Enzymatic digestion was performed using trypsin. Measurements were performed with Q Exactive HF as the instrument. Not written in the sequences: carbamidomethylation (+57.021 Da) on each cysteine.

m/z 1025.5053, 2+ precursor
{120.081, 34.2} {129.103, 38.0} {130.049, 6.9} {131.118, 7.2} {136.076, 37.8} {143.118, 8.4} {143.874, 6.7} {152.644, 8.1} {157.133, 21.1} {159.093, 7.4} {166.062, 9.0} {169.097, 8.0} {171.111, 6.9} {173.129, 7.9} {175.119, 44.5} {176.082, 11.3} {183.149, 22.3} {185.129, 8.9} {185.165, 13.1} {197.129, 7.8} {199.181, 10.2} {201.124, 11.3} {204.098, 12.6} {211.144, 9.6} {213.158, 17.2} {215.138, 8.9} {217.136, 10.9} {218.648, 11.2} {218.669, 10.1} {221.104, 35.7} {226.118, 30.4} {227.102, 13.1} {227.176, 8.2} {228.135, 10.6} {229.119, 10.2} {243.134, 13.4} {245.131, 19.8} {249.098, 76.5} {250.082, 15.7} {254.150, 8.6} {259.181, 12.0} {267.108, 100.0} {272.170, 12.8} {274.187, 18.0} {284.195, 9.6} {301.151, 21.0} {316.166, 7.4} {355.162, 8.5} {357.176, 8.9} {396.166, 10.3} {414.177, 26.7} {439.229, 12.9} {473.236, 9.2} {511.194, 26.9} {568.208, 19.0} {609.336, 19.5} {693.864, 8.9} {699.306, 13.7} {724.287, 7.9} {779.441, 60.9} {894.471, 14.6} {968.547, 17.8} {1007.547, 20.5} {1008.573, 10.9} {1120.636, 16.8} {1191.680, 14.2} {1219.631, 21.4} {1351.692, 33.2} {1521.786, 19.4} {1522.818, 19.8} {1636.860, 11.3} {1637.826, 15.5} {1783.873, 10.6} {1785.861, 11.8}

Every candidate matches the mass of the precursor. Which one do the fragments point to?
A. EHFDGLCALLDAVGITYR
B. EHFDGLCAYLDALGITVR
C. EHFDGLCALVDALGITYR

Result: A, EHFDGLCALLDAVGITYR.

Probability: 0.99
Ions assigned: [(120.08, "F immonium"), (136.08, "Y immonium"), (143.12, "int(GL-CO)"), (157.13, "int(AL-CO)"), (171.11, "int(GL)"), (175.12, "y1"), (185.13, "int(AL)"), (197.13, "int(IT-H2O)"), (199.18, "int(LL-CO)"), (201.12, "int(LD-CO)"), (215.14, "int(IT)"), (227.18, "int(LL)"), (228.14, "int(AVG)"), (229.12, "int(LD)"), (249.10, "b2-H2O"), (267.11, "b2"), (396.17, "b3-H2O"), (414.18, "b3"), (439.23, "y3"), (511.19, "b4-H2O"), (568.21, "b5-H2O"), (609.34, "y5"), (699.31, "b6"), (779.44, "y7"), (894.47, "y8"), (1007.55, "y9"), (1120.64, "y10"), (1191.68, "y11"), (1351.69, "y12"), (1521.79, "y14"), (1636.86, "y15"), (1783.87, "y16")]